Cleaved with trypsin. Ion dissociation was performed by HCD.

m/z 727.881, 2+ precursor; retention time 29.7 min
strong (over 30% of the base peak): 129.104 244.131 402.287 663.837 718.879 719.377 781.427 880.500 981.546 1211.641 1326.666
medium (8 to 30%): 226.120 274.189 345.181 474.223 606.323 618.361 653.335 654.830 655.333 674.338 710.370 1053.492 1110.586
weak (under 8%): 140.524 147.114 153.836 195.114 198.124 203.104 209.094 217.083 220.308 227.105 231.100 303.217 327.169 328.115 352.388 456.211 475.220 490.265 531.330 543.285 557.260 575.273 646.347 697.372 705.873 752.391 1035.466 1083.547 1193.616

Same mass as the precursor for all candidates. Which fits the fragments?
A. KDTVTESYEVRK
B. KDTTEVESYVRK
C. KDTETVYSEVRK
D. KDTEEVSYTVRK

Answer: C
Tally of matched b and y ions: 15 for A, 16 for B, 20 for C and 14 for D.

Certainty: firm
Labelled peaks:
663.837	y11 2+
781.427	y6
719.377	precursor-NH3 2+
981.546	y8
718.879	precursor-H2O 2+
1326.666	y11
129.104	y1-H2O
1211.641	y10
402.287	y3
880.500	y7
244.131	b2
618.361	y5
655.333	b11 2+ isotope
674.338	b6
606.323	y10 2+
226.120	b2-H2O
1110.586	y9
654.830	b11 2+
474.223	b4
1053.492	b9
345.181	b3
557.260	b5-H2O
531.330	y4
575.273	b5
456.211	b4-H2O
646.347	a6
1035.466	b9-H2O
217.083	DT internal
303.217	y2
227.105	b2-NH3
327.169	b3-H2O
231.100	TE internal
147.114	y1
203.104	TE-CO internal